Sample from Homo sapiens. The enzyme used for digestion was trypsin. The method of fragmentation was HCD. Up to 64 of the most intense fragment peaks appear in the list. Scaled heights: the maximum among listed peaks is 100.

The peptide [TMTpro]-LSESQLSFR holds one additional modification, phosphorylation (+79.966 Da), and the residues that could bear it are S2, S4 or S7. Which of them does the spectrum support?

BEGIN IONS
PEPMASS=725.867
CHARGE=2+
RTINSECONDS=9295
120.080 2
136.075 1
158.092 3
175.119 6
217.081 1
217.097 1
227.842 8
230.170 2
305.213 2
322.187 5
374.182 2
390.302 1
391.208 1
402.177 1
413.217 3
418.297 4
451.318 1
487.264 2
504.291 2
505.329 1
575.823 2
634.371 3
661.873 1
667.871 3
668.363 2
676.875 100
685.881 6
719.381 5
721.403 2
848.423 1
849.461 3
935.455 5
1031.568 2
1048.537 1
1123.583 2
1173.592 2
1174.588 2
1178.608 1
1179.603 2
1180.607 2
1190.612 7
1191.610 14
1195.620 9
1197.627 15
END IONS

Looking at b_4 at 721.403 and b_5 at 849.461, the match is with S7, not with S4. Placement on S7 fits b_3 at 634.371, b_4 at 721.403 and b_5 at 849.461; placement on S2 does not. So it is S7: [TMTpro]-LSESQLS[Phospho]FR.

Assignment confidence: very high, 99%
Assigned peaks:
- 676.875: precursor-H3PO4++
- 175.119: y_1
- 719.381: y_6-H3PO4
- 322.187: y_2
- 935.455: y_8-H3PO4
- 418.297: b_1
- 158.092: y_1-NH3
- 634.371: b_3
- 849.461: b_5
- 305.213: whole tag
- 1031.568: b_7-H3PO4
- 120.080: F immonium
- 721.403: b_4
- 504.291: y_4-H3PO4
- 505.329: b_2
- 391.208: y_3-H3PO4
- 390.302: a_1
- 217.081: int. SE
- 848.423: y_7-H3PO4